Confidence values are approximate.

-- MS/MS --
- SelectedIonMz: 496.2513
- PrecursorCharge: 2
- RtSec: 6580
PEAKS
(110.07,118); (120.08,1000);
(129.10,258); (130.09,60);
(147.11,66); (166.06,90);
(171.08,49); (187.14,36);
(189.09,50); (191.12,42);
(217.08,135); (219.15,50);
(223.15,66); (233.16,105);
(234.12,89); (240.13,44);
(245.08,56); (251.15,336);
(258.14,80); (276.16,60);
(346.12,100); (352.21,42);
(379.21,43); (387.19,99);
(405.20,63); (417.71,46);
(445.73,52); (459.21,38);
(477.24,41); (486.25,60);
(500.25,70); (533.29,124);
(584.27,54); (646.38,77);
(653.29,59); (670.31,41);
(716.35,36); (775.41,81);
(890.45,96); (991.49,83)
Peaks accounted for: y1 +K = 147.11, y2 +E = 276.16, y3 +E = 405.20, y4 +K = 533.29, y5 +I = 646.38, y6 +E = 775.41, y7 +D = 890.45, y7++ = 445.73, b2 +TD = 217.08, b3 +E = 346.12, b4 +I = 459.21, b6 +KE = 716.35, y1-H2O = 129.10, y1-NH3 = 130.09, y2-H2O = 258.14, y3-H2O = 387.19, y6-H2O++ = 379.21, a2 = 189.09, parent = 991.49, internal DEIK = 486.25
First choice: TDEIKEEK [secure, 99%]
Monoisotopic mass: 990.4870 Da
Precursor mass error: +1.1 ppm
Cleavages seen: 7 of 7
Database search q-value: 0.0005
Organism: Mus musculus
Measured neutral mass: 990.488 Da
Peptide ends: one end was not made by the enzyme

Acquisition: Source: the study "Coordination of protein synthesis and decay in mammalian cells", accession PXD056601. Species: Mus musculus. Cleavage enzyme: trypsin. Acquired on Orbitrap Exploris 480 with HCD.